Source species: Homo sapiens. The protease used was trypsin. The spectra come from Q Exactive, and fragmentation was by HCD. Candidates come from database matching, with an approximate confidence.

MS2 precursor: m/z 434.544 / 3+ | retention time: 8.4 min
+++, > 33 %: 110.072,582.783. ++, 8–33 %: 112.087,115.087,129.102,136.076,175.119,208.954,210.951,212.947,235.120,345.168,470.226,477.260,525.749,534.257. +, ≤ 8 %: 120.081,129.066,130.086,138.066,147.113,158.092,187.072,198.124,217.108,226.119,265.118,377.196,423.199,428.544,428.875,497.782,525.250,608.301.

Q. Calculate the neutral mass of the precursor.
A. Mass (neutral) 1300.610 Da, computed as (m/z − 1.00728) × 3.

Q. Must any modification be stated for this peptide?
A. None.

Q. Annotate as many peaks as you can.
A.
110.072 Imm-H
112.087 Imm-R-NH3
136.076 Imm-Y
158.092 y1-NH3+
175.119 y1+
187.072 GE internal
198.124 PQ-CO internal
217.108 b2-H2O+
226.119 PQ internal
235.120 b2+
345.168 b3-H2O+
377.196 y5++
428.544 prec-H2O+++
428.875 prec-H2O+++ isotope
470.226 y7++
477.260 y3-NH3+
525.250 y8-H2O++
525.749 y8-NH3++
534.257 y8++
582.783 y9++
608.301 y4-NH3+

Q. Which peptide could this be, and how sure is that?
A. {"HPQGEQMYRR": "near certain"}

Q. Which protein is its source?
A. Plectin (PLEC, Q15149), residues 601 to 610.

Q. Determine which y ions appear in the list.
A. y1, y5, y7, y8 and y9.

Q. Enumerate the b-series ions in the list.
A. b2.